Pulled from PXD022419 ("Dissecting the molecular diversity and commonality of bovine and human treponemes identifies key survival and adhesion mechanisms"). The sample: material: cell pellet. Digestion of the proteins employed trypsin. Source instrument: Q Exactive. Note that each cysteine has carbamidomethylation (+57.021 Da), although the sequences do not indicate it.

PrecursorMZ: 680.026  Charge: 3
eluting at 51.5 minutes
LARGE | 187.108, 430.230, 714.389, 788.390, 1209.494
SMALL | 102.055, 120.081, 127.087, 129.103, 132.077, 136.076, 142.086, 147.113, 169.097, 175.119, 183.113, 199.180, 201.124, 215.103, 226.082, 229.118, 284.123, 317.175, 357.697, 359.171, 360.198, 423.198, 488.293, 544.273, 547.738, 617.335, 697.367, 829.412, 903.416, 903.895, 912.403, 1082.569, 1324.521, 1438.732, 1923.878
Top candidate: LPNNKLVEVENPFNPGEK
Confidence in the match: 60%
Neutral mass: 2037.056 Da
Identified fragments: 102.055: immonium E; 120.081: immonium F; 129.103: y1-H2O; 147.113: y1; 284.123: int. PGE; 359.171: int. NPF; 430.230: y4; 544.273: y5; 617.335: b11-NH3 2+; 788.390: y7